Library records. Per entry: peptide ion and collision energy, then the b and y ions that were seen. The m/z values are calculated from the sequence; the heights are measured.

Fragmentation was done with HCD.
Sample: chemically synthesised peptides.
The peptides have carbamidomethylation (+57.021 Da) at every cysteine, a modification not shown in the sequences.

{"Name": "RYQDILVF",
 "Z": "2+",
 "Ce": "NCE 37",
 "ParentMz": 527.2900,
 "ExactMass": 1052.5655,
 "data": [[166.086,689,"y1"],[265.155,100,"y2"],[282.132,40,"b4^2"],[320.172,30,"b2"],[448.230,50,"b3"],[563.257,999,"b4"],[676.341,919,"b5"],[789.425,889,"b6"],[888.494,140,"b7"]]}

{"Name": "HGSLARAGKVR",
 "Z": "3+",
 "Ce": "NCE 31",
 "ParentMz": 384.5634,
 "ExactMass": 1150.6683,
 "data": [[175.119,130,"y1"],[195.088,80,"b2"],[311.675,20,"b6^2"],[395.204,20,"b4"],[435.785,40,"y8^2"],[439.751,20,"b9^2"],[459.304,40,"y4"],[479.301,150,"y9^2"],[489.286,20,"b10^2"],[507.812,999,"y10^2"],[530.341,60,"y5"]]}

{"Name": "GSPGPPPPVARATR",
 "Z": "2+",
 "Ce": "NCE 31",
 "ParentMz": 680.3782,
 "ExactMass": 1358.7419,
 "data": [[175.119,110,"y1"],[242.114,10,"b3"],[299.135,50,"b4"],[347.204,20,"y3"],[396.188,30,"b5"],[434.262,30,"y8^2"],[482.788,50,"y9^2"],[493.241,10,"b6"],[531.314,280,"y10^2"],[559.825,30,"y11^2"],[608.352,999,"y12^2"],[651.867,50,"y13^2"],[770.463,10,"y7"],[867.516,50,"y8"],[964.569,90,"y9"],[1013.553,10,"b11"],[1061.621,50,"y10"],[1118.643,40,"y11"],[1185.637,50,"b13"]]}

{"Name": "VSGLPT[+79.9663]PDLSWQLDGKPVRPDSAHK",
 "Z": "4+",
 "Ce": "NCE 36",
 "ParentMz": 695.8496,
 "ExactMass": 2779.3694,
 "data": [[147.113,999,"y1"],[187.108,400,"b2"],[244.129,849,"b3"],[284.172,320,"y2"],[442.241,350,"y4"],[503.775,410,"y9^2"],[596.333,729,"y11^2"],[645.346,160,"y17^3"],[653.847,579,"y12^2"],[710.389,989,"y13^2"],[716.039,230,"y19^3"],[774.418,549,"y14^2"],[780.386,150,"b21^3"],[810.422,130,"y7"],[867.458,500,"y15^2"],[909.490,310,"y8"],[910.974,500,"y16^2"],[967.516,310,"y17^2"],[1006.543,999,"y9"],[1025.029,230,"y18^2"],[1073.556,490,"y19^2"],[1191.659,390,"y11"],[1306.686,140,"y12"]]}

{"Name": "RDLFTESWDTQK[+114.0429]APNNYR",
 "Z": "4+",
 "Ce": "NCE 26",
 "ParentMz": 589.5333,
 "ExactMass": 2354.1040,
 "data": [[175.119,40,"y1"],[332.164,310,"y5^2"],[367.683,30,"y6^2"],[385.219,100,"b3"],[425.209,40,"b7^2"],[452.225,40,"y3"],[488.752,60,"y7^2"],[502.908,40,"y11^3"],[532.288,290,"b4"],[552.781,50,"y8^2"],[566.268,60,"y4"],[603.305,130,"y9^2"],[633.336,150,"b5"],[660.818,230,"y10^2"],[663.321,999,"y5"],[690.315,60,"b11^2"],[734.358,290,"y6"],[753.858,170,"y11^2"],[762.378,370,"b6"],[797.374,180,"y12^2"],[811.384,100,"b12^2"],[849.410,250,"b7"],[861.895,50,"y13^2"],[976.496,80,"y7"],[1035.489,70,"b8"],[1104.554,30,"y8"],[1150.516,50,"b9"]]}

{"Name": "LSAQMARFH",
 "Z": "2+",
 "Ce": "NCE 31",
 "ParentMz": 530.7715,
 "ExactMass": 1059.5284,
 "data": [[156.077,779,"y1"],[201.123,200,"b2"],[272.160,30,"b3"],[303.145,70,"y2"],[395.195,130,"y6^2"],[400.219,90,"b4"],[430.713,340,"y7^2"],[459.246,80,"y3"],[474.229,480,"y8^2"],[530.283,999,"y4"],[661.324,559,"y5"],[758.398,90,"b7"],[789.382,270,"y6"],[860.420,360,"y7"],[905.466,170,"b8"],[947.452,220,"y8"]]}

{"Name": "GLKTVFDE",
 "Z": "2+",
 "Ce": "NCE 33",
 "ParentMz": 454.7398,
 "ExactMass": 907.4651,
 "data": [[148.060,999,"y1"],[171.113,100,"b2"],[263.087,539,"y2"],[299.208,90,"b3"],[400.255,160,"b4"],[499.324,370,"b5"],[646.392,160,"b6"],[738.367,250,"y6"],[761.419,100,"b7"]]}

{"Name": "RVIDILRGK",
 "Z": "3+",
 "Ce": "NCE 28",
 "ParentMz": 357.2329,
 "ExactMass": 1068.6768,
 "data": [[147.113,100,"y1"],[204.134,30,"y2"],[237.163,40,"y4^2"],[242.648,10,"b4^2"],[256.177,300,"b2"],[293.705,220,"y5^2"],[351.219,30,"y6^2"],[360.235,160,"y3"],[369.261,230,"b3"],[433.782,40,"b7^2"],[457.295,30,"y8^2"],[462.293,30,"b8^2"],[473.319,719,"y4"],[484.288,999,"b4"],[586.404,150,"y5"],[597.372,110,"b5"],[701.430,160,"y6"],[710.456,20,"b6"]]}

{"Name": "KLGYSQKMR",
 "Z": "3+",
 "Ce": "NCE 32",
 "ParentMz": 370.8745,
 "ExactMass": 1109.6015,
 "data": [[175.119,494,"y1"],[306.159,659,"y2"],[325.176,165,"y5^2"],[406.708,165,"y6^2"],[434.254,527,"y3"],[435.219,351,"y7^2"],[491.761,275,"y8^2"],[562.313,329,"y4"],[649.345,999,"y5"],[812.408,220,"y6"],[869.430,483,"y7"]]}

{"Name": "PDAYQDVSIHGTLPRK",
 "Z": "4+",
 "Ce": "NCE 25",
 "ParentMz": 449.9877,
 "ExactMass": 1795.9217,
 "data": [[147.113,30,"y1"],[213.087,70,"b2"],[284.124,150,"b3"],[336.870,60,"y9^3"],[369.893,100,"y10^3"],[400.267,80,"y3"],[404.743,310,"y7^2"],[447.187,250,"b4"],[461.285,90,"y8^2"],[504.801,999,"y9^2"],[513.351,10,"y4"],[554.335,290,"y10^2"],[575.246,70,"b5"],[611.849,569,"y11^2"],[614.398,30,"y5"],[671.420,160,"y6"],[675.878,30,"y12^2"],[690.273,350,"b6"],[808.479,50,"y7"]]}

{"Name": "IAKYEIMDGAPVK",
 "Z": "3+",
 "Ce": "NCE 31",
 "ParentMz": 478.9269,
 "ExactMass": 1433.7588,
 "data": [[147.113,390,"y1"],[172.121,20,"y3^2"],[185.128,110,"b2"],[246.181,50,"y2"],[293.663,30,"y6^2"],[303.168,40,"b5^2"],[313.223,50,"b3"],[343.234,809,"y3"],[359.184,60,"y7^2"],[359.710,30,"b6^2"],[414.271,80,"y4"],[471.293,599,"y5"],[476.287,70,"b4"],[482.744,10,"b8^2"],[586.320,999,"y6"],[605.329,460,"b5"],[625.826,90,"y11^2"],[661.345,210,"y12^2"],[717.360,460,"y7"],[718.413,330,"b6"],[830.444,70,"y8"],[849.454,10,"b7"],[959.487,70,"y9"],[1122.550,140,"y10"]]}